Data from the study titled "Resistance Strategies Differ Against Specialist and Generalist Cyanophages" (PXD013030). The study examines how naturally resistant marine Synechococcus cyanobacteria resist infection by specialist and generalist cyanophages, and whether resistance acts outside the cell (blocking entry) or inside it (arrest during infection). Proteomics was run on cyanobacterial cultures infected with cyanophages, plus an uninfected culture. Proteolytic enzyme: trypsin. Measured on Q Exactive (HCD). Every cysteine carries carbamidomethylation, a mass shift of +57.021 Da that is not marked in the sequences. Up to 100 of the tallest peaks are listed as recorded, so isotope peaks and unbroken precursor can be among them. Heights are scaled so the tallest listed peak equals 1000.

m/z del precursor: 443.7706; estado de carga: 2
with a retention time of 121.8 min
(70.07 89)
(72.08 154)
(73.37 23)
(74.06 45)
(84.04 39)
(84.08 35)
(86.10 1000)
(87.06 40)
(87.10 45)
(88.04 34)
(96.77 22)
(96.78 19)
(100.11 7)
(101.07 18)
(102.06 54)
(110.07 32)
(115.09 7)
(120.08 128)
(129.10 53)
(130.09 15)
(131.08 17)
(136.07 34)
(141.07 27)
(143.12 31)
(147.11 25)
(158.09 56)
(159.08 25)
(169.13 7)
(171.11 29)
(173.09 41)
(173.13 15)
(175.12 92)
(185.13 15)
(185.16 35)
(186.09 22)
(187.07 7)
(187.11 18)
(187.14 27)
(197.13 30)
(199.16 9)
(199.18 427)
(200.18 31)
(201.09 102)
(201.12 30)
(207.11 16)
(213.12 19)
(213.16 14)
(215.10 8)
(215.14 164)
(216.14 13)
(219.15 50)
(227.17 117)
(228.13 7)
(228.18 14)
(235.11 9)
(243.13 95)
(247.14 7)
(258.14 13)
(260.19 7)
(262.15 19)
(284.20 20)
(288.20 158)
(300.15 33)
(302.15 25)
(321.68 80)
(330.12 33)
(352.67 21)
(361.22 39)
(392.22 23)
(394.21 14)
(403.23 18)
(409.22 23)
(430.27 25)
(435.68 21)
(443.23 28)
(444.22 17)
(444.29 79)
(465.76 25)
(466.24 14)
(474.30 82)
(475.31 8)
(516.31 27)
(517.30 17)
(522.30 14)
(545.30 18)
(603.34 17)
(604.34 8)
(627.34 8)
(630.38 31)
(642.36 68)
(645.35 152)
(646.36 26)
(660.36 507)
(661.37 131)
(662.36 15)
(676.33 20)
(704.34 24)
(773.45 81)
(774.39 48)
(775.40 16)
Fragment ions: y1 +R (175.12); y2 +S (262.15); y3 +V (361.22); y4 +I (474.30); y5 +E (603.34); y6 +G (660.36); y7 +L (773.45); b2 +LL (227.17); b3 +G (284.20); y1-NH3 (158.09); y6-H2O (642.36); y6-H2O++ (321.68); a2 (199.18); internal LG-CO (143.12); internal GE-CO (159.08); internal LG (171.11); internal IV-CO (185.16); internal GE (187.07); internal VS (187.11); internal IV (213.16); internal LGE (300.15); immonium V (72.08); immonium E-H2O (84.04); immonium L/I (86.10); immonium E (102.06); immonium L/I isotope (87.10); a2 isotope (200.18); b2 isotope (228.18); y4 isotope (475.31); y5 isotope (604.34); y6 isotope (661.37)
Top hit: LLGEIVSR
Estimated confidence: 99%
Molecular formula: C39H71N11O12; Monoisotopic mass: 885.5284 Da; Error: -1.9 ppm; Share of listed intensity explained: 59%; Bonds covered: 7 of 7
Looks chimeric with: LEELDIR (2+), giving b2 (243.13); y2 (288.20); y3 (403.23); y4 (516.31); y5 (645.35); y6 (774.39)